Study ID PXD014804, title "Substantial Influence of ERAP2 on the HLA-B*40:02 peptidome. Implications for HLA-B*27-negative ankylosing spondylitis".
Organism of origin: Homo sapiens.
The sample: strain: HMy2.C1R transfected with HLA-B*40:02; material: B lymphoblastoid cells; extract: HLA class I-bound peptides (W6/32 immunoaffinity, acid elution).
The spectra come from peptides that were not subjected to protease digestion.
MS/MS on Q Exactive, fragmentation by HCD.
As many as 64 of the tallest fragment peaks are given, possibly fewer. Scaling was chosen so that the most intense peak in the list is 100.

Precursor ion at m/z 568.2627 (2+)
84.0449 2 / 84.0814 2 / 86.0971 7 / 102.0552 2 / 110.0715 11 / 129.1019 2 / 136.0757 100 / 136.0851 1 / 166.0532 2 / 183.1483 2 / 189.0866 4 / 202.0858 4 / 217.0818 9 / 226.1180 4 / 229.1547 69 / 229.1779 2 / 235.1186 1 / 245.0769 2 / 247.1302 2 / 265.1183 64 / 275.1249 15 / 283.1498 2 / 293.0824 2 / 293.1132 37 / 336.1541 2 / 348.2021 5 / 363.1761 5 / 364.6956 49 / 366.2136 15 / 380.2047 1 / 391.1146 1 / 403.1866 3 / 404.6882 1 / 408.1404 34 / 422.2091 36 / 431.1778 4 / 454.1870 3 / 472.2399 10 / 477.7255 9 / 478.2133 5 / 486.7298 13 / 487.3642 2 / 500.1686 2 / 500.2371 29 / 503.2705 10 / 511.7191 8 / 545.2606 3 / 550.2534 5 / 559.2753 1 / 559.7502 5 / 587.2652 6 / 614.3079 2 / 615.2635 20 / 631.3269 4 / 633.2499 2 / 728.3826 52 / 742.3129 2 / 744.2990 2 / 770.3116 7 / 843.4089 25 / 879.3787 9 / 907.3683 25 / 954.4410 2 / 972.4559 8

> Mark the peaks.
y2 +PL: 229.15
y3 +H: 366.21
y4 +H: 503.27
y5 +Q: 631.33
y6 +P: 728.38
y6++: 364.70
y7 +D: 843.41
y7++: 422.21
y8 +E: 972.46
y8++: 486.73
b2 +YE: 293.11
b3 +D: 408.14
b5 +PQ: 633.25
b6 +H: 770.31
b7 +H: 907.37
b7++: 454.19
y3-H2O: 348.20
y5-NH3: 614.31
y8-H2O: 954.44
y8-H2O++: 477.73
y8-NH3++: 478.21
a2: 265.12
a6: 742.31
a7: 879.38
precursor-NH3++: 559.75
int ED-CO: 217.08
int PQ: 226.12
int HP: 235.12
int ED: 245.08
int HH-CO: 247.13
int HH: 275.12
int PQH: 363.18
int QHH: 403.19
int PQHH: 500.24
E-H2O immonium: 84.04
L/I immonium: 86.10
E immonium: 102.06
H immonium: 110.07
Y immonium: 136.08

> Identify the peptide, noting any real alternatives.
- YEDPQHHPL: 0.99

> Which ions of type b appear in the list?
b2, b3, b5, b6 and b7.

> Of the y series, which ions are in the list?
y2, y3, y4, y5, y6, y7 and y8.

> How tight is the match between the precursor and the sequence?
The theoretical value, m/z 568.2620, yields a relative error of +1.3 ppm.

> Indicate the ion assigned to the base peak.
The ion at m/z 136.0757 is Y immonium, corresponding to the immonium ion of tyrosine.